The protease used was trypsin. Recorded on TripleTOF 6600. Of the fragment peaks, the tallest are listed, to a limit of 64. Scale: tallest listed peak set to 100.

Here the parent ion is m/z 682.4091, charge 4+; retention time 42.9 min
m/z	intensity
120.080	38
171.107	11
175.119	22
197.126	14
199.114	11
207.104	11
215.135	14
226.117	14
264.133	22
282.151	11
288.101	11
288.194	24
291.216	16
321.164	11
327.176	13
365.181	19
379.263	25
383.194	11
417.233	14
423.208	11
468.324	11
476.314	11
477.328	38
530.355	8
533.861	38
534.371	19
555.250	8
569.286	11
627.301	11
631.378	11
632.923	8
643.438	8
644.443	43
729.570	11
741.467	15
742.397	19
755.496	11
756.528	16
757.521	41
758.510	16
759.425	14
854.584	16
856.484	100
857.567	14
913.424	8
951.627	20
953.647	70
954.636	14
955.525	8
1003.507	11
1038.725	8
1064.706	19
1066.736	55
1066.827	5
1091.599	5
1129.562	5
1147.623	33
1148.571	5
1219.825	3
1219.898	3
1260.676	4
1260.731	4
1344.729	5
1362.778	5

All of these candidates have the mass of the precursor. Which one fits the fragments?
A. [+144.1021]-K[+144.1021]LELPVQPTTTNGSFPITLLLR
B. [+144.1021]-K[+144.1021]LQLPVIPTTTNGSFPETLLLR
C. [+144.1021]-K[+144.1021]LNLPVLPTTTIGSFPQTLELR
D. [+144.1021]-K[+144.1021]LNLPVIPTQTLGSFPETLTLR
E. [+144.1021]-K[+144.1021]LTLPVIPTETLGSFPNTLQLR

[+144.1021]-K[+144.1021]LNLPVLPTTTIGSFPQTLELR, candidate C. The counts of b and y ions that match are 2 for A, 2 for B, 17 for C, 11 for D and 3 for E.

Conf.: 0.99
Marked peaks: Imm-F at 120.080; y1 at 175.119; internal PV at 197.126; internal TI at 215.135; internal PQ at 226.117; y2 at 288.194; b4(2+) at 379.263; y3 at 417.233; b6-H2O(2+) at 468.324; b6(2+) at 477.328; b7(2+) at 533.861; b7(2+)+i at 534.371; internal PQTLE at 569.286; y5 at 631.378; b9(2+) at 632.923; b3 at 644.443; y6-NH3 at 742.397; b4 at 757.521; y6 at 759.425; b5 at 854.584; y7 at 856.484; b6 at 953.647; b6+i at 954.636; a7 at 1038.725; b7 at 1066.736; y10-H2O at 1129.562; y10 at 1147.623; y11 at 1260.676; y12-NH3 at 1344.729